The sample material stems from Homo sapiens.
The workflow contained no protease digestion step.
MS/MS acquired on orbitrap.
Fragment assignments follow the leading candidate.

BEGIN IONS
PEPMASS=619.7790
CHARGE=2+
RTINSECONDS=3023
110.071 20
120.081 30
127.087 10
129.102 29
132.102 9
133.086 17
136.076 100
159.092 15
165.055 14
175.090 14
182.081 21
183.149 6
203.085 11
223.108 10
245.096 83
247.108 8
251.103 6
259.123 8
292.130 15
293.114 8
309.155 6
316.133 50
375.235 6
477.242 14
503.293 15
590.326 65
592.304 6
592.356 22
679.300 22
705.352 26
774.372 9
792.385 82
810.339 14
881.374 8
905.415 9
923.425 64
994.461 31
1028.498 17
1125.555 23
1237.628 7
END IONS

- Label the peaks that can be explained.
  132.102 is y1 +L | 375.235 is y3 +SR | 503.293 is y5 +GA | 590.326 is y6 +S | 705.352 is y7 +D | 792.385 is y8 +S | 923.425 is y9 +M | 994.461 is y10 +A | 245.096 is b2 +[Acetyl]-AM | 316.133 is b3 +A | 774.372 is y8-H2O | 905.415 is y9-H2O | 175.090 is internal MA-CO | 203.085 is internal MA

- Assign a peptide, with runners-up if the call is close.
    [Acetyl]-AMAMSDSGASRL (firm, 99%)